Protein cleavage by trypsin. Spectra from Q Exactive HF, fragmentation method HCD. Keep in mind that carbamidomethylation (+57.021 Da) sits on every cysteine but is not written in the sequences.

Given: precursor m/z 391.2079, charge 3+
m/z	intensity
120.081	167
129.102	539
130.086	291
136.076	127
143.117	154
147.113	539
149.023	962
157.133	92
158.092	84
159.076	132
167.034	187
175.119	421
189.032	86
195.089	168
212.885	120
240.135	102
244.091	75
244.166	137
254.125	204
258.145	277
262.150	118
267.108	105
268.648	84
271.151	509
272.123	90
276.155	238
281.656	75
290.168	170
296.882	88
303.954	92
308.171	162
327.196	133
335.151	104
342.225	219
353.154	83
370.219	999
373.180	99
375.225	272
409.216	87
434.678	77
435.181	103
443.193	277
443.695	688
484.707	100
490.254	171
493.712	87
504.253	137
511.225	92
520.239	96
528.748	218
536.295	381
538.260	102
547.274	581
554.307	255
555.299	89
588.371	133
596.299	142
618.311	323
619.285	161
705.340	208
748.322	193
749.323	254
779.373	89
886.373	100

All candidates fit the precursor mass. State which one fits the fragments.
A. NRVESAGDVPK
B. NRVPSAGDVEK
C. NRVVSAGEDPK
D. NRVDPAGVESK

Chosen: B (NRVPSAGDVEK). b and y ions matched: 5 for A, 10 for B, 4 for C and 3 for D.

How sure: confident
Fragment ions: [(129.102, "y_1-H2O"), (130.086, "y_1-NH3"), (147.113, "y_1"), (159.076, "SA internal"), (254.125, "b_2-NH3"), (258.145, "y_2-H2O"), (268.648, "b_5-H2O^2"), (271.151, "b_2"), (272.123, "GDV internal"), (276.155, "y_2"), (342.225, "a_3"), (370.219, "b_3"), (375.225, "y_3"), (490.254, "y_4"), (504.253, "b_10-H2O^2"), (536.295, "b_5-H2O"), (547.274, "y_5"), (554.307, "b_5"), (618.311, "y_6"), (705.340, "y_7"), (779.373, "b_8-H2O")]